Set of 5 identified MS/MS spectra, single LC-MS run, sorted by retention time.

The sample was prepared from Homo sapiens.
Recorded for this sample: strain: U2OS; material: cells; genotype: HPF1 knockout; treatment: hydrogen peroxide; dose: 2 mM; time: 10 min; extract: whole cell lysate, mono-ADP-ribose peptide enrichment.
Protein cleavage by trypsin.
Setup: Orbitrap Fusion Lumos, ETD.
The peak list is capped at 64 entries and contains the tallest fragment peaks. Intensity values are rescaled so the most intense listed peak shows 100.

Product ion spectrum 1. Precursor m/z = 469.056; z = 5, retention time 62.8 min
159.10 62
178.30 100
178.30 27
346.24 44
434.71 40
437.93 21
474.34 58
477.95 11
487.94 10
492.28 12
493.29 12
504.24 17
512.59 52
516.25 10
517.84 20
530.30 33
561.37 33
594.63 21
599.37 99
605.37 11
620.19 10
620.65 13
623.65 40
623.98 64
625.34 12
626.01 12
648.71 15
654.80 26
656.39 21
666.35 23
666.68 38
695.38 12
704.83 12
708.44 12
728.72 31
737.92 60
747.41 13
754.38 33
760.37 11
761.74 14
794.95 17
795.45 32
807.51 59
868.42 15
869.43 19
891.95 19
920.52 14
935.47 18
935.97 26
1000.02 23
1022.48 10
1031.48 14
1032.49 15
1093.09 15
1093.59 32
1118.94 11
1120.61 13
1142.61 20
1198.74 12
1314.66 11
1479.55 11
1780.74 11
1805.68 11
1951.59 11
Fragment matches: 159.10 [z1], 346.24 [c3], 434.71 [z7^2+], 437.93 [c11^3+], 474.34 [c4], 492.28 [c12^3+], 504.24 [z4], 512.59 [z12^3+], 516.25 [z8^2+], 517.84 [c9^2+], 530.30 [c13^3+], 561.37 [c5], 594.63 [z14^3+], 599.37 [c10^2+], 623.65 [z15^3+], 623.98 [z15^3+ iso1], 654.80 [z10^2+], 656.39 [c11^2+], 666.35 [z16^3+], 666.68 [z16^3+ iso1], 708.44 [c6], 728.72 [c18^3+], 737.92 [c12^2+], 754.38 [z6], 794.95 [c13^2+], 795.45 [c13^2+ iso1], 807.51 [c7], 868.42 [z7], 869.43 [z7+H], 1031.48 [z8], 1032.49 [z8+H]
ID: SKIKSFVKVYNYNHLM[+15.9949]PTR [almost certain]
Modifications: oxidation on M16
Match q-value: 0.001
Taxon: Homo sapiens
Neutral mass: 2340.244 Da
Stretches of unproven order: S1-I3, K8-V9, H14-L15, M16-T18

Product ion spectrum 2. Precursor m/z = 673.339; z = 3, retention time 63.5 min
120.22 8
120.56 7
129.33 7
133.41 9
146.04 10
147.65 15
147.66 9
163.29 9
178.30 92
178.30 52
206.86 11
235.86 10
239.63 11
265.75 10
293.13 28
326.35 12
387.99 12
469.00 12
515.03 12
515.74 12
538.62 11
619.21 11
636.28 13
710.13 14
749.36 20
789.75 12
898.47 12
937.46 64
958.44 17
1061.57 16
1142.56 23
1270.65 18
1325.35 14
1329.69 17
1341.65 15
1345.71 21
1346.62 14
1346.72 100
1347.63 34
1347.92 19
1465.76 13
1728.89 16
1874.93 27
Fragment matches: 293.13 [c2], 636.28 [c6], 749.36 [c7], 937.46 [z18^2+], 958.44 [z9], 1061.57 [c10], 1142.56 [z11], 1270.65 [z12], 1874.93 [z18+H]
ID: QM[+15.9949]SGAQIKIANPVEGSTDR [highly likely]
Modifications: oxidation on M2
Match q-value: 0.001
Taxon: Homo sapiens
Neutral mass: 2016.995 Da
Stretches of unproven order: S3-Q6, I9-A10, N11-R19

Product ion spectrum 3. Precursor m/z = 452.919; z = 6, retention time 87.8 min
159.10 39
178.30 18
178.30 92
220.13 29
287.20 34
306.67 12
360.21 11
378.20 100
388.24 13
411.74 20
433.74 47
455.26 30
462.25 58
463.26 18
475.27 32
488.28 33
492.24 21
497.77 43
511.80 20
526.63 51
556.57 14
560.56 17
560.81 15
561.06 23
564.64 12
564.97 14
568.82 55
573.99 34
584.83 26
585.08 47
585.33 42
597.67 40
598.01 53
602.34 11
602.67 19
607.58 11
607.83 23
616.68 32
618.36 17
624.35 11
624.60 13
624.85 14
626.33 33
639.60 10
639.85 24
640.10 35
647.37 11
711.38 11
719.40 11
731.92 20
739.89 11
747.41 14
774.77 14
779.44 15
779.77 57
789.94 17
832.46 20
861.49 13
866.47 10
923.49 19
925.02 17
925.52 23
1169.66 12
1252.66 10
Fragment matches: 159.10 [z1], 220.13 [c2], 287.20 [z2], 306.67 [z5^2+], 360.21 [c7^2+], 378.20 [c4], 388.24 [z3], 411.74 [z7^2+], 433.74 [c8^2+], 455.26 [z8^2+], 462.25 [c9^2+], 475.27 [z4], 488.28 [c15^3+], 492.24 [c5], 497.77 [c10^2+], 511.80 [z9^2+], 526.63 [c16^3+], 564.64 [c18^3+], 564.97 [c18^3+ iso1], 568.82 [z11^2+], 573.99 [z17^3+], 597.67 [z18^3+], 598.01 [z18^3+ iso1], 602.34 [c19^3+], 602.67 [c19^3+ iso1], 616.68 [z19^3+], 618.36 [c12^2+], 626.33 [z12^2+], 711.38 [z14^2+], 719.40 [c7], 731.92 [c15^2+], 739.89 [z15^2+], 779.44 [z23^3+], 866.47 [c8], 923.49 [c9], 925.52 [y8], 1252.66 [z12+H]
ID: TTTGNKVFGALKGAVDGGLSIPHSTKR [almost certain]
Modifications: none
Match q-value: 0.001
Taxon: Homo sapiens
Neutral mass: 2711.470 Da
Stretches of unproven order: T3-G4, K6-V7, L11-K12, A14-V15, I21-P22

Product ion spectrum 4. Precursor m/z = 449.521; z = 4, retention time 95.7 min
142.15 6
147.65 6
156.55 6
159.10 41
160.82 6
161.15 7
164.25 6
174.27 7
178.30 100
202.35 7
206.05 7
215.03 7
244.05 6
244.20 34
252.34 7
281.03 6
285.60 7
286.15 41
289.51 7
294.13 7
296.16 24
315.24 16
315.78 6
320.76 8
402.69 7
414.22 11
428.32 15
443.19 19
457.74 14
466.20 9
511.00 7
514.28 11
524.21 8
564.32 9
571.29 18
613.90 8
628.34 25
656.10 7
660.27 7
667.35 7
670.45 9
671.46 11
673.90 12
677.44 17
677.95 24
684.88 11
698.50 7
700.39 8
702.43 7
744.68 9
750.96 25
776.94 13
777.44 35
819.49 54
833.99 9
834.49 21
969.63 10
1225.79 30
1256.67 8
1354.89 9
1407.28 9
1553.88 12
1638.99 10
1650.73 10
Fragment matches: 159.10 [z1], 244.20 [c2], 286.15 [z4^2+], 296.16 [z2], 315.24 [c3], 414.22 [z6^2+], 428.32 [c4], 443.19 [z3], 457.74 [z7^2+], 514.28 [z8^2+], 571.29 [z4], 628.34 [z10^2+], 670.45 [c6], 677.44 [c12^2+], 677.95 [c12^2+ iso1], 684.88 [z11^2+], 700.39 [z5+H], 750.96 [c13^2+], 776.94 [z13^2+], 819.49 [c14^2+], 969.63 [c9], 1225.79 [c11], 1256.67 [z10+H], 1553.88 [z13+H]
ID: LIALLEVLSQKKM[+15.9949]HR [almost certain]
Modifications: oxidation on M13
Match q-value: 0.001
Taxon: Homo sapiens
Neutral mass: 1794.055 Da
Stretches of unproven order: Q10-K11

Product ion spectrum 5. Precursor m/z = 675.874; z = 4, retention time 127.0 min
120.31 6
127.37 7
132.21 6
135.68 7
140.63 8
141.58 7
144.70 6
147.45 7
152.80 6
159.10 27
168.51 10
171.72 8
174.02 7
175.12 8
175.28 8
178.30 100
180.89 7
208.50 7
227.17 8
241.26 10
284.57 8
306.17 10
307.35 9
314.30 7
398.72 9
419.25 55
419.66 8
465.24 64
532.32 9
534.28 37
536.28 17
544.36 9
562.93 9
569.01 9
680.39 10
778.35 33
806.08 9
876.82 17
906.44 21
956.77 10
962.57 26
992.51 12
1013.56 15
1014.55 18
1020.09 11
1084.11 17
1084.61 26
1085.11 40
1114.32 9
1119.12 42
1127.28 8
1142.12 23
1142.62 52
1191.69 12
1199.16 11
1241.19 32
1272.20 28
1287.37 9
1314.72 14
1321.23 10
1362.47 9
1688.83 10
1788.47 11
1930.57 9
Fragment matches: 159.10 [z1], 175.12 [y1], 306.17 [z2], 419.25 [z3], 465.24 [c4], 534.28 [z4], 536.28 [c5], 680.39 [z11^2+], 778.35 [z6], 906.44 [z7], 962.57 [c17^2+], 1020.09 [c18^2+], 1084.61 [c19^2+], 1085.11 [c19^2+ iso1], 1119.12 [z19^2+], 1142.12 [c20^2+], 1142.62 [c20^2+ iso1], 1272.20 [c22^2+]
ID: GFDKAYVVLGQFLVLKKDEDLFR [highly likely]
Modifications: none
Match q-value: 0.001
Taxon: Homo sapiens
Neutral mass: 2699.467 Da
Stretches of unproven order: G1-K4, Y6-F12, L13-K16